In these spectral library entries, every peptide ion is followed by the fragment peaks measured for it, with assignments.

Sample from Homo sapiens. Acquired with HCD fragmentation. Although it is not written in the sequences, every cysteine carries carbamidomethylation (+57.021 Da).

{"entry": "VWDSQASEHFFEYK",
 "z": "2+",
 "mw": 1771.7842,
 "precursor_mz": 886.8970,
 "ms2": {"127.087": 60,"129.102": [28, "y1-H2O"],"130.065": 14,"130.086": [15, "y1-NH3"],"132.081": 12,"136.076": [18, "Imm-Y"],"141.102": 14,"147.113": [27, "y1"],"159.091": [24, "Imm-W"],"169.097": 32,"187.087": 24,"216.098": [13, "int(SQ)"],"226.119": 7,"243.108": 7,"246.127": 100,"258.161": [54, "a2"],"274.121": [26, "int(WD-CO)"],"275.171": 7,"282.182": 16,"285.087": 11,"286.155": [60, "b2"],"302.113": [27, "int(WD)"],"310.176": [56, "y2"],"315.166": 9,"354.142": [7, "int(SEH)"],"389.146": [7, "int(WDS)"],"390.198": 9,"397.209": 37,"401.181": [34, "b3"],"421.209": [10, "y3-H2O"],"439.217": [16, "y3"],"484.239": 7,"488.217": [9, "b4"],"517.207": [7, "int(WDSQ)"],"527.210": 8,"561.249": [8, "int(EHFF)"],"572.242": 7,"586.286": [28, "y4"],"592.817": 16,"633.287": 8,"644.379": 11,"680.357": 9,"686.815": [16, "y11²⁺"],"687.312": [26, "b6"],"689.843": 7,"698.373": 17,"733.354": [28, "y5"],"741.362": 10,"744.324": [18, "y12²⁺"],"749.874": 18,"750.372": 21,"755.294": 10,"777.321": 10,"784.354": 7,"801.373": 85,"828.853": [9, "y13-NH3²⁺"],"837.359": [20, "y13²⁺"],"837.861": [24, "y13²⁺ M+1"],"848.363": 9,"870.412": [39, "y6"],"888.498": 45,"902.418": 38,"959.520": 8,"999.463": [11, "y7"],"1011.426": 8,"1012.444": [8, "a9"],"1015.499": 9,"1040.431": [12, "b9"],"1049.433": 8,"1063.452": 10,"1086.492": [45, "y8"],"1102.538": 25,"1139.517": [10, "y9-H2O"],"1157.524": [63, "y9"],"1178.483": 15,"1184.625": 30,"1187.516": [9, "b10"],"1216.635": 8,"1217.565": 30,"1268.576": [12, "y10-NH3"],"1285.598": [8, "y10"],"1286.599": [9, "y10 M+1"],"1304.601": 7,"1327.667": 7,"1330.642": 7,"1331.647": 13,"1335.597": 7,"1342.548": 7,"1344.692": 10,"1372.618": [33, "y11"],"1457.759": 7,"1463.627": [15, "b12"],"1464.628": [16, "b12 M+1"],"1469.631": [11, "y12-H2O"],"1470.617": [7, "y12-NH3"],"1471.620": [9, "y12-NH3 M+1"],"1487.644": [69, "y12"],"1498.738": 30,"1499.746": 44,"1626.714": [7, "b13"]}}
Assignment confidence: secure

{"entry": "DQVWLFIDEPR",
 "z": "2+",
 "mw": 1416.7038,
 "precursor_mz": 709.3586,
 "ms2": {"101.071": [3, "Imm-Q"],"120.081": [3, "Imm-F"],"127.086": 2,"129.066": 3,"129.102": 2,"133.043": 2,"133.061": 24,"136.076": 2,"147.113": 3,"149.024": 1,"159.092": [9, "Imm-W"],"175.119": [3, "y1"],"181.061": 1,"183.112": 2,"184.071": 1,"187.087": 2,"199.071": 1,"199.108": [1, "int(EP-CO)"],"200.141": [1, "int(QV-CO)"],"201.123": 4,"209.056": 3,"216.098": [5, "a2"],"218.149": 1,"226.082": [5, "b2-H2O"],"227.066": [12, "b2-NH3"],"227.100": [2, "int(EP)"],"228.136": [1, "int(QV)"],"241.081": 1,"244.093": [100, "b2"],"255.146": [7, "y2-NH3"],"258.108": 1,"258.161": [3, "int(VW-CO)"],"259.093": 1,"260.197": 1,"261.162": [1, "int(LF)"],"263.139": 3,"272.172": [36, "y2"],"286.155": [8, "int(VW)"],"298.140": 2,"300.171": [3, "int(WL)"],"311.135": 3,"312.155": 1,"315.165": [2, "y5²⁺"],"325.151": [1, "b3-H2O"],"326.134": [2, "b3-NH3"],"343.161": [34, "b3"],"357.176": 2,"374.241": [1, "int(LFI)"],"383.204": [3, "y3-H2O"],"391.235": 1,"399.239": [2, "int(VWL)"],"401.214": [15, "y3"],"411.225": 1,"440.177": 2,"447.240": [2, "int(WLF)"],"456.246": 1,"487.325": 2,"501.246": [2, "a4"],"503.260": 1,"512.213": [1, "b4-NH3"],"516.241": [9, "y4"],"529.241": [11, "b4"],"600.410": 1,"617.342": 1,"629.324": [14, "y5"],"638.336": 2,"642.326": [4, "b5"],"671.449": 3,"730.430": 1,"776.393": [47, "y6"],"800.491": 3,"817.889": 2,"826.893": 4,"858.483": 2,"862.431": 1,"867.421": 1,"870.796": 1,"876.433": 1,"889.477": [42, "y7"],"936.488": 2,"963.549": 2,"1044.566": 1,"1058.522": [2, "y8-NH3"],"1075.556": [55, "y8"],"1092.590": 1,"1174.624": [17, "y9"]}}
Assignment confidence: secure

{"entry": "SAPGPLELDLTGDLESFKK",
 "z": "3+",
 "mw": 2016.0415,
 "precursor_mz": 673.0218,
 "ms2": {"102.056": [4, "Imm-E"],"104.053": 4,"110.072": 9,"120.081": [30, "Imm-F"],"127.087": 3,"129.103": [15, "y1-H2O"],"130.087": [4, "y1-NH3"],"131.082": [21, "a2"],"136.076": 39,"143.118": 7,"147.113": [9, "y1"],"155.082": 14,"157.133": 7,"159.076": [14, "b2"],"159.092": 7,"173.129": 5,"175.120": 6,"183.149": 18,"185.128": 14,"185.164": 14,"187.144": 5,"190.054": 3,"199.181": 6,"201.123": 13,"211.144": 13,"213.159": 8,"215.139": 11,"219.114": 7,"219.149": 11,"229.118": 8,"233.164": 5,"237.124": 3,"243.135": 5,"247.144": 5,"267.117": 6,"295.112": 8,"298.175": 3,"337.224": 3,"345.104": 5,"365.218": [6, "int(PGPL)"],"366.705": 28,"371.190": 3,"390.111": 14,"408.122": 21,"435.230": 10,"462.247": [6, "y8²⁺"],"468.756": 6,"493.209": 7,"494.263": [12, "int(PGPLE)"],"500.236": 11,"509.310": [7, "y4"],"512.770": [11, "y9²⁺"],"521.206": 26,"522.269": 26,"536.285": 5,"564.304": 7,"568.297": [6, "int(PLELD)"],"568.972": 13,"607.347": [7, "int(PGPLEL)"],"609.216": 11,"614.327": 6,"615.254": 18,"620.336": [51, "y5-H2O"],"635.349": 19,"638.354": [10, "y5"],"683.361": [7, "y12²⁺"],"693.354": 15,"704.358": 3,"722.374": 28,"728.345": 60,"732.404": 100,"747.885": [5, "y13²⁺"],"748.387": [6, "y13²⁺ M+1"],"751.446": [7, "y6"],"792.423": 17,"804.416": [3, "y14²⁺"],"827.410": 33,"835.460": 12,"844.447": [3, "y15-NH3²⁺"],"845.354": 7,"848.428": 6,"852.955": [15, "y15²⁺"],"866.466": [8, "y7"],"881.475": [15, "y16²⁺"],"905.501": 6,"923.485": [31, "y8"],"929.992": [26, "y17²⁺"],"936.500": 7,"940.490": 6,"997.400": 8,"1020.501": 3,"1024.528": [20, "y9"],"1098.497": 6,"1108.535": 7,"1110.478": 9,"1138.588": 3,"1158.588": 7,"1172.489": 10,"1189.572": 5,"1252.637": [7, "y11"]}}
Assignment confidence: secure